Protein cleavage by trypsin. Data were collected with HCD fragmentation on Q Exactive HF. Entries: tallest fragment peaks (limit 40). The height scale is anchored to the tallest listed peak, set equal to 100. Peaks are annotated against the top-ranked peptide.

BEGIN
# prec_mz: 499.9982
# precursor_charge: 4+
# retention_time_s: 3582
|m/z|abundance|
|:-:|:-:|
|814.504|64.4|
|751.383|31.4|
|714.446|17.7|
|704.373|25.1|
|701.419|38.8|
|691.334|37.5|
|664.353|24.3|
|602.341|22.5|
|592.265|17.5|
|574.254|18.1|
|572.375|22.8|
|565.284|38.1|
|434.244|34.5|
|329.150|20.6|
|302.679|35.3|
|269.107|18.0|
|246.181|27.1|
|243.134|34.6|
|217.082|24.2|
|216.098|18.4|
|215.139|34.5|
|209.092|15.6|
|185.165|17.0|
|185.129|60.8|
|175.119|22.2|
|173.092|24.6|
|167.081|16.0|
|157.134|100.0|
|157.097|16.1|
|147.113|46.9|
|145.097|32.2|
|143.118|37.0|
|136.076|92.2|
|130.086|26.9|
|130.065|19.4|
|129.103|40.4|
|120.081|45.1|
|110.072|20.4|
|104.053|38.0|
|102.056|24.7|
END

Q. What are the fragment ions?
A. Imm-E at 102.056; Imm-M at 104.053; Imm-H at 110.072; y1-18 at 129.103; y1-17 at 130.086; y1 at 147.113; y2 at 246.181; b2 at 269.107; y4 at 434.244; y5 at 565.284; b5-18 at 574.254; b5 at 592.265; y6 at 664.353; b6 at 691.334; y7 at 751.383

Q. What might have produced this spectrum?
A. MHHSVVLEDTPSVMGMVK (99%)

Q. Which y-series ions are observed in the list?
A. y1, y2, y4, y5, y6 and y7.